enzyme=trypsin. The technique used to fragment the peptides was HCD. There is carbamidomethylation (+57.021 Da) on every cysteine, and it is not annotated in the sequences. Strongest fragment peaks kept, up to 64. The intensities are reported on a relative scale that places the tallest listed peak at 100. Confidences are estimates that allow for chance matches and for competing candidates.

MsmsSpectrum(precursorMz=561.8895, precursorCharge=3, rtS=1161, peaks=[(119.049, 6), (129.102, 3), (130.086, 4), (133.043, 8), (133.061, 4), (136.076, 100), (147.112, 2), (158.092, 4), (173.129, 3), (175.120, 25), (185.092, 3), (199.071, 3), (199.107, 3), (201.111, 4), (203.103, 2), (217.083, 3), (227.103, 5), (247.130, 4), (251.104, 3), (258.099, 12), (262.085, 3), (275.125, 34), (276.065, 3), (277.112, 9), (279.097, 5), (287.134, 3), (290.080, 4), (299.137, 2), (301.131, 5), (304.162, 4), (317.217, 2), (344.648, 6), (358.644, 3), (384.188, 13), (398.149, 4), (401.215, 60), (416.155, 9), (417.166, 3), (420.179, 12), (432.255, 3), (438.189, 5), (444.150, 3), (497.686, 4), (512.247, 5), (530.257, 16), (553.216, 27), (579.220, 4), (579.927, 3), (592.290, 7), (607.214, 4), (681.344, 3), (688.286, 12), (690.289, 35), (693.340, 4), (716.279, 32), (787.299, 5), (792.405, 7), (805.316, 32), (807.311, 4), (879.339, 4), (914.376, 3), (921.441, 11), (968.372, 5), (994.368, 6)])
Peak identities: 175.12 is y1; 304.16 is y2; 401.22 is y3; 201.11 is y3^2+; 530.26 is y4; 690.29 is y5; 805.32 is y6; 968.37 is y7; 275.13 is b2; 438.19 is b3; 553.22 is b4; 277.11 is b4^2+; 716.28 is b5; 358.64 is b5^2+; 879.34 is b6; 994.37 is b7; 497.69 is b7^2+; 158.09 is y1-NH3; 287.13 is y2-NH3; 384.19 is y3-NH3; 512.25 is y4-H2O; 787.30 is y6-H2O; 420.18 is b3-H2O; 247.13 is a2; 688.29 is a5; 199.11 is internal EP-CO; 227.10 is internal EP; 251.10 is internal YD-CO; 262.09 is internal CE-CO; 276.07 is internal DC; 279.10 is internal YD; 290.08 is internal CE; 301.13 is internal HY; 416.16 is internal HYD; 579.22 is internal HYDY; 133.04 is C(cam) immonium; 136.08 is Y immonium
Proposed peptide: HHYDYYDCEPER (confident, 99%)
Modifications: only the fixed ones; Monoisotopic mass: 1682.6420 Da; Bond coverage: 10 of 11; Measured neutral mass: 1682.647 Da